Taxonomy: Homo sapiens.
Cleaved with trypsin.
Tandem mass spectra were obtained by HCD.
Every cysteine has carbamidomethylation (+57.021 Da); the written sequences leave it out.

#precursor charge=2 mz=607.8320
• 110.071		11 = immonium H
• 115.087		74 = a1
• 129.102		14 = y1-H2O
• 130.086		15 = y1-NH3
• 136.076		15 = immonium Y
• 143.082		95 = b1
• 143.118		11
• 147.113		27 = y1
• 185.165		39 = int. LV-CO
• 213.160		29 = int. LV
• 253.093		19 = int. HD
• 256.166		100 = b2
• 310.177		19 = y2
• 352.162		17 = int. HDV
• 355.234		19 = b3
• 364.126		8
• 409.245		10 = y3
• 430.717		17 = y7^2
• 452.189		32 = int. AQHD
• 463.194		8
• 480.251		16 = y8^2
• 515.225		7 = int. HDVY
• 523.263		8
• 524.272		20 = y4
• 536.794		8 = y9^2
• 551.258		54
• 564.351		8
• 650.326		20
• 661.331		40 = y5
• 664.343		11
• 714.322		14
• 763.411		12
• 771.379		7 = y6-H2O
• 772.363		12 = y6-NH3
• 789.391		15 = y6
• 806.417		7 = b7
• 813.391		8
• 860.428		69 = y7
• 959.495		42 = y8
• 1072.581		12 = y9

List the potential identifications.
[+43.0058]-VLVAQHDVYK (prob. 99%)

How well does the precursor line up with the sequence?
theoretical_mz=607.8300; error=+3.2 ppm.

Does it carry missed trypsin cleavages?
None were missed.